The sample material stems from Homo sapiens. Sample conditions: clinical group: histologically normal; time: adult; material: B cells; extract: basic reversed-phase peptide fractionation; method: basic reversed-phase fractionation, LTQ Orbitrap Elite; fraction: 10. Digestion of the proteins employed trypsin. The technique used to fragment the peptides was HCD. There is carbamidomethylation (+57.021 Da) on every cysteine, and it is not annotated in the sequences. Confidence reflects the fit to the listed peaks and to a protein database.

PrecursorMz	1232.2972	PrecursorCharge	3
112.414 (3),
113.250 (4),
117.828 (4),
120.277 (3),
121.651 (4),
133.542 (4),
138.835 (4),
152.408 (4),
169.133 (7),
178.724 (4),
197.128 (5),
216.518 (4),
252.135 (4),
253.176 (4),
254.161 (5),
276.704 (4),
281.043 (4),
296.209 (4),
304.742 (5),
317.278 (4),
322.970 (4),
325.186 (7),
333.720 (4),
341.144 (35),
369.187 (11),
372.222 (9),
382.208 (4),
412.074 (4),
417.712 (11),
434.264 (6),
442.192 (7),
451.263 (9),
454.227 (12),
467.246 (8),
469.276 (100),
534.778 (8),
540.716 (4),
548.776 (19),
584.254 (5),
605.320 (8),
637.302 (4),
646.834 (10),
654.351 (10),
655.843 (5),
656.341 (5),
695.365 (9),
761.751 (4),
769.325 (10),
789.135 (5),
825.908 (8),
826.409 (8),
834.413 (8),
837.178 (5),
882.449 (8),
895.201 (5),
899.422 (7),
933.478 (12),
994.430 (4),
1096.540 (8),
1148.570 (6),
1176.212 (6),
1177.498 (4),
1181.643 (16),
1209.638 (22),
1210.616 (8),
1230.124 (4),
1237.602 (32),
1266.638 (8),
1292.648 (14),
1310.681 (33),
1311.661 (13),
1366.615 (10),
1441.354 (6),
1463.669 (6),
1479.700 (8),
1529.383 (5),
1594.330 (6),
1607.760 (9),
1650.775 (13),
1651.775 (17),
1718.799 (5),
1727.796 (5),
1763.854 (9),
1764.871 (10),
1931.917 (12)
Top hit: RPDQIHSVYITPGADLPVQGALEPLEEDGQPPGAK
Est. probability: 90%
Molecular formula: C163H256N44O54
Theoretical neutral mass: 3693.8639 Da
Mass error: +1.6 ppm
Matched intensity: 63%
Backbone bonds with an ion: 16 of 34
Source protein: Unconventional myosin-IXb (MYO9B, Q13459)
Assignments: int PV-CO at 169.133, int PV at 197.128, int PPG at 252.135, b2 at 254.161, int PVQ at 325.186, int PDQ at 341.144, b3 at 369.187, y4 at 372.222, int PVQG at 382.208, b7²⁺ at 417.712, int PDQI at 454.227, b8²⁺ at 467.246, y5 at 469.276, b9²⁺ at 548.776, int PLEED at 584.254, b10²⁺ at 605.320, b11-H2O²⁺ at 646.834, y7 at 654.351, b11²⁺ at 655.843, b11²⁺+i at 656.341, b12-H2O²⁺ at 695.365, b15²⁺ at 825.908, b15²⁺+i at 826.409, b7 at 834.413, b16²⁺ at 882.449, b8 at 933.478, b9 at 1096.540, a10 at 1181.643, b10 at 1209.638, y12 at 1237.602, b11-H2O at 1292.648, b11 at 1310.681, y13 at 1366.615, y14 at 1479.700, y16 at 1607.760, y17-NH3 at 1718.799